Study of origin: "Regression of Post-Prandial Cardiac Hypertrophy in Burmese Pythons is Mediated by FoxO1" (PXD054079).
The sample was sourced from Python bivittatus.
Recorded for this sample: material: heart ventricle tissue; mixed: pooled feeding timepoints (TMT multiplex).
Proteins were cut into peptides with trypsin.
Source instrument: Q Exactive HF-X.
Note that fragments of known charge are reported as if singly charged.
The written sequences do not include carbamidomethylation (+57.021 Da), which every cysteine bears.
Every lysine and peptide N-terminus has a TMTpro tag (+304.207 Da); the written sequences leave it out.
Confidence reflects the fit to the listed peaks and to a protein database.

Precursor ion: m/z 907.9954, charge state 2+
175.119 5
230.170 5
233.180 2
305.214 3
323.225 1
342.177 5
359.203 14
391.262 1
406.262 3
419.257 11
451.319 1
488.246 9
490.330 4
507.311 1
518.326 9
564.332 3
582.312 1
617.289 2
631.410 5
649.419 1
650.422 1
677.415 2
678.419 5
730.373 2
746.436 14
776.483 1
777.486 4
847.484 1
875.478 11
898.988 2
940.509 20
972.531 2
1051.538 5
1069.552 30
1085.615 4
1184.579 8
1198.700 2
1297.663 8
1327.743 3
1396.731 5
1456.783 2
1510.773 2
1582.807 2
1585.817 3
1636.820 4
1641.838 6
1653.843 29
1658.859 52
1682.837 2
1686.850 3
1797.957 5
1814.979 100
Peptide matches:
* NVIDEPILEEPSR [0.99]
Modifications: only the fixed ones
Molecular formula: C73[13C]7H132N18[15N]2O27
Calculated monoisotopic mass: 1813.9746 Da
Precursor mass error: +0.9 ppm
Bond coverage: 11 of 12
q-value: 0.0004
From protein: Double-strand-break repair protein rad21 homolog (RAD21, A0A9F2QVZ6)
Residues: 432-444
Species: Python bivittatus
Precursor neutral mass: 1813.976 Da
Stretches of unproven order: P11-S12
Annotated peaks:
- 175.119: y1
- 305.214: cleaved tag
- 342.177: y3-NH3
- 359.203: y3
- 391.262: a1
- 419.257: b1
- 488.246: y4
- 490.330: a2
- 518.326: b2
- 582.312: int PILEE
- 617.289: y5
- 631.410: b3
- 730.373: y6
- 746.436: b4
- 847.484: a5
- 875.478: b5
- 898.988: precursor-H2O++
- 940.509: y8
- 972.531: b6
- 1051.538: y9-H2O
- 1069.552: y9
- 1085.615: b7
- 1184.579: y10
- 1198.700: b8
- 1297.663: y11
- 1327.743: b9
- 1396.731: y12
- 1456.783: b10
- 1814.979: precursor